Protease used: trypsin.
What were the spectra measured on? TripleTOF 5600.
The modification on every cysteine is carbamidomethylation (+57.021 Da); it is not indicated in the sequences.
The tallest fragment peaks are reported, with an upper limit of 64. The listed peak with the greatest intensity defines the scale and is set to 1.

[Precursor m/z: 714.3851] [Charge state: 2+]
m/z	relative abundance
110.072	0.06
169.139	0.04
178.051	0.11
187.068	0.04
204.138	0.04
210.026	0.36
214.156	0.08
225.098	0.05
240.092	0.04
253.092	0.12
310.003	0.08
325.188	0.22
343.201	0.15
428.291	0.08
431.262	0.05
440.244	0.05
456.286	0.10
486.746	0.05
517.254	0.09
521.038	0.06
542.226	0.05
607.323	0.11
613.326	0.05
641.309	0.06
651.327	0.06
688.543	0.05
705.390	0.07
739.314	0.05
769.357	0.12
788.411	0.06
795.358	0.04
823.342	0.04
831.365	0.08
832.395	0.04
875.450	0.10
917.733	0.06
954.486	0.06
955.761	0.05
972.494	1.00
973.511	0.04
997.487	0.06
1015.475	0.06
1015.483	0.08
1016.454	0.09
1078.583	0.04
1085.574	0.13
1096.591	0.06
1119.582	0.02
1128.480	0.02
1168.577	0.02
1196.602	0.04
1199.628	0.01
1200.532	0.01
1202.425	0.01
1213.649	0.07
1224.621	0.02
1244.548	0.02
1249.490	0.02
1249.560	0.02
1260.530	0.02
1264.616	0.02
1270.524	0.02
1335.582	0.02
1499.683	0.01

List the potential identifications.
LTQLPSHGYVQGK 0.99

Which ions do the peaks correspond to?
972.494: y9 | 325.188: b3-H2O | 343.201: b3 | 1085.574: y10 | 607.323: y11++ | 456.286: b4 | 875.450: y8 | 428.291: a4 | 705.390: parent-H2O++ | 1213.649: y11 | 954.486: y9-H2O | 788.411: y7 | 641.309: PSHGYV internal | 110.072: imm. H | 1096.591: b10 | 225.098: SH internal | 431.262: y4 | 486.746: y9++ | 204.138: y2 | 1078.583: b10-H2O | 1196.602: y11-NH3 | 1224.621: b11 | 1264.616: b12-NH3